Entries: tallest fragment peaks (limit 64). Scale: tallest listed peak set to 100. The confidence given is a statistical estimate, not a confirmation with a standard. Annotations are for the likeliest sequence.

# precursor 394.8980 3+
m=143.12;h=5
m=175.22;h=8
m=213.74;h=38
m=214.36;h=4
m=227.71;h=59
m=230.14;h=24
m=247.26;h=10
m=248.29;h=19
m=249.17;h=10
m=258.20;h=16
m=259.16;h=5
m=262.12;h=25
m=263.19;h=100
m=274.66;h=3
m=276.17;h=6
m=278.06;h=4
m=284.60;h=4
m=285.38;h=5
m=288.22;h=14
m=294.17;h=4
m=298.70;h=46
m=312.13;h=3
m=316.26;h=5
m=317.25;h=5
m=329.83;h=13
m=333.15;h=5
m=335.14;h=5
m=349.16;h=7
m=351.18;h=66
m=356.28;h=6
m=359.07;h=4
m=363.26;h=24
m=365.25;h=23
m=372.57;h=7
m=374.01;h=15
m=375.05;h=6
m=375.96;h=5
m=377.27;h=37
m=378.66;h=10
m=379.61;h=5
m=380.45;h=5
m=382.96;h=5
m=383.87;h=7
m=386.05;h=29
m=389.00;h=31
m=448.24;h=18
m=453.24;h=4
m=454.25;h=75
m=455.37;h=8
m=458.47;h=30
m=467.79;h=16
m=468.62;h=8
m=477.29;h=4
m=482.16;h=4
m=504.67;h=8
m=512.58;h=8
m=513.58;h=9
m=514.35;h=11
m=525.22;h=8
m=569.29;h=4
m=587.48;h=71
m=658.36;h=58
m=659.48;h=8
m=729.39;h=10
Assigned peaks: y1 = 175.22, b2^2 = 227.71, b3^2 = 263.19, y2 = 288.22, y4^2 = 294.17, b4^2 = 298.70, y5^2 = 329.83, b5^2 = 363.26, y6^2 = 365.25, precursor-H2O^3 = 389.00, b6^2 = 448.24, b2 = 454.25, b2+i = 455.37, b7^2 = 504.67, b3 = 525.22, y4 = 587.48, y5 = 658.36, y5+i = 659.48, y6 = 729.39
Best match: [TMT6plex]-SHAAEK[Acetyl]LR (confidence 0.99)
Mass error: +0.2 ppm | Matched intensity: 53% | Bond coverage: 6 of 7 | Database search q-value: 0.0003 | Protein match: Nibrin (NBN, O60934)

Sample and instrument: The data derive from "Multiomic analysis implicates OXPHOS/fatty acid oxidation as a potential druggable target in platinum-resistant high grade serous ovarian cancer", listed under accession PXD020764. Sample from Homo sapiens. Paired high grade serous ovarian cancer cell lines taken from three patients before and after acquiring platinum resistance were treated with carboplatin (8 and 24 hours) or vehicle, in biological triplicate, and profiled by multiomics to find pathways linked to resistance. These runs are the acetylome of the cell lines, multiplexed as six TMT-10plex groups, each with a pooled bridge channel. Experimental condition: material: cells; health: high grade serous ovarian cancer; extract: acetyl-lysine peptide enrichment (acetylome); multiplexed conditions: cell line pairs (platinum-sensitive and resistant), carboplatin 8 h, 24 h or vehicle, plus bridge channel. Enzyme used for proteolysis: trypsin. Fragmentation: CID; instrument: Orbitrap Fusion. Fragment masses are of low resolution, good to about 0.5 m/z.